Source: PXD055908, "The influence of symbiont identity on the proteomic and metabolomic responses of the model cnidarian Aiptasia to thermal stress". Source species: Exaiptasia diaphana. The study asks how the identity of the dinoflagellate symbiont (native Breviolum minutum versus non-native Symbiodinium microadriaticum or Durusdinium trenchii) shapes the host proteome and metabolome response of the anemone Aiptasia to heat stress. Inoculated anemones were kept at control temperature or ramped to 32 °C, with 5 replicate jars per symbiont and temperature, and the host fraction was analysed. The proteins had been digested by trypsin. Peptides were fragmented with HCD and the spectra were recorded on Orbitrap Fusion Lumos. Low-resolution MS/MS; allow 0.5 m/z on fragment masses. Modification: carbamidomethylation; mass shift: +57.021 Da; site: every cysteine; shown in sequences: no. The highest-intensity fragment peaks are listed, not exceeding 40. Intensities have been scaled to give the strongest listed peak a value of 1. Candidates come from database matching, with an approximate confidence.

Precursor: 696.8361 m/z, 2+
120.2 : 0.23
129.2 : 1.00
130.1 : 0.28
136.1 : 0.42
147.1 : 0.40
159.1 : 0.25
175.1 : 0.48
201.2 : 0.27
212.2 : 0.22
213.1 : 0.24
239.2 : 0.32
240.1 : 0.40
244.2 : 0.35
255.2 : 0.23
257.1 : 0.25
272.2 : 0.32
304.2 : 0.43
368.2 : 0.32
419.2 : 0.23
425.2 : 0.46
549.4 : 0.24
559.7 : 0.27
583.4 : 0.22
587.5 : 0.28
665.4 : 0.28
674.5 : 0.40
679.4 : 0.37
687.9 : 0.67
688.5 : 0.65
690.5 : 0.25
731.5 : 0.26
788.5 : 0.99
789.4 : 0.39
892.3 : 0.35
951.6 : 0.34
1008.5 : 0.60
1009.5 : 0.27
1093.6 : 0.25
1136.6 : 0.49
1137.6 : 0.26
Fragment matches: {"120.2": "immonium F", "136.1": "immonium Y", "175.1": "y1", "239.2": "b2-H2O", "240.1": "b2-NH3", "255.2": "y2-NH3", "257.1": "b2", "272.2": "y2", "368.2": "b3-NH3", "419.2": "y3", "425.2": "b4-NH3", "674.5": "y6", "687.9": "precursor-H2O²⁺", "731.5": "y7", "788.5": "y8", "789.4": "y8 13C", "951.6": "y9", "1008.5": "y10", "1009.5": "y10 13C", "1093.6": "a11", "1136.6": "y11", "1137.6": "y11 13C"}
Proposed peptide: QQQGYGGPGTFPR [near certain, 99%]
Modified residues: none; Formula: C61H89N19O19; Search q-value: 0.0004; Protein: Membrane-associated guanylate kinase, WW and PDZ domain-containing protein 2-like (A0A913XPW5); Location: 508-520